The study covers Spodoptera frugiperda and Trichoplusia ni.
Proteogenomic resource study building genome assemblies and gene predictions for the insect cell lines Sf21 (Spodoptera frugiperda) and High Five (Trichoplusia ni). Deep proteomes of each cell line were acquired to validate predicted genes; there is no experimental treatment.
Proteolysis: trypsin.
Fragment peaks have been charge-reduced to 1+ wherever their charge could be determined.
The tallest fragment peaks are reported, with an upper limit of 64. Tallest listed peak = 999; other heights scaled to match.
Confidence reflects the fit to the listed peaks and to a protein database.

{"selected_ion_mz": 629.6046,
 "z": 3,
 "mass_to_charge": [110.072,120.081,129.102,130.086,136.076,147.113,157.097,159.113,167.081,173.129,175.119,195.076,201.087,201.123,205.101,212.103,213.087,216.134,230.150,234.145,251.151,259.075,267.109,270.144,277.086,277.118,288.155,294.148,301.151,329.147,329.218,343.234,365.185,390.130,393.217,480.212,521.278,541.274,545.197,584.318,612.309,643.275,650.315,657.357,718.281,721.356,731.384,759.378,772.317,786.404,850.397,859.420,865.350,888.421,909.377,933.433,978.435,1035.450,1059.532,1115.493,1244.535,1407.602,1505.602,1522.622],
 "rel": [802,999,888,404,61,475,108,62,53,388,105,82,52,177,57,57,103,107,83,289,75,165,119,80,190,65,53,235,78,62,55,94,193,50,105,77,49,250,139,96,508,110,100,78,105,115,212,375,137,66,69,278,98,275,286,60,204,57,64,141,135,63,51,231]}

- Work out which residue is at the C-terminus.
  Lysine (K).

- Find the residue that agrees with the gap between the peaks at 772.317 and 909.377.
  gap=137.060; residue=histidine (H); residue mass=137.059

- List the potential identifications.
  KGDQC[+57.0215]EFLHEYDMSK, firm, 99%

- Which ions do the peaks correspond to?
  110.072 Imm-H; 120.081 Imm-F; 129.102 y1-H2O+; 130.086 y1-NH3+; 136.076 Imm-Y; 147.113 y1+; 216.134 y2-H2O+; 234.145 y2+; 251.151 LH internal; 267.109 HE internal; 277.118 EF internal; 301.151 b3+; 365.185 y3+; 480.212 y4+; 545.197 HEYD internal; 643.275 y5+; 718.281 b6+; 772.317 y6+; 865.350 b7+; 909.377 y7+; 978.435 b8+; 1115.493 b9+; 1244.535 b10+; 1407.602 b11+; 1505.602 b12-NH3+; 1522.622 b12+

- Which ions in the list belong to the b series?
  b3, b6, b7, b8, b9, b10, b11 and b12.

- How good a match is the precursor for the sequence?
  The expected m/z is 629.6064, making the error -2.9 ppm.

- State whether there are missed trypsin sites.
  No cut occurred after K1, so the count is 1.

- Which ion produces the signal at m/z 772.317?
  You are looking at y6+ at m/z 772.317, which corresponds to the last 6 residues (EYDMSK), charge 1+.